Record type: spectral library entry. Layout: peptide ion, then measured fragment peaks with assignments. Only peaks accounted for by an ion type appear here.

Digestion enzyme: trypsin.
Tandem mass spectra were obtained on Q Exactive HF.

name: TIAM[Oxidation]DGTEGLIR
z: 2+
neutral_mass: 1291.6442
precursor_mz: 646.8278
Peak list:
	158.091 [3] (y_1-NH3)
	175.119 [27] (y_1)
	187.143 [100] (a_2)
	215.138 [35] (b_2)
	219.080 [4] (int. AM[Oxidation])
	286.174 [6] (b_3)
	288.201 [34] (y_2)
	458.308 [18] (y_4)
	688.390 [6] (y_6)
	745.418 [49] (y_7)
	860.446 [45] (y_8)
	943.481 [18] (y_9-CH4SO)
	1014.515 [45] (y_10-CH4SO)
Match confidence: 98%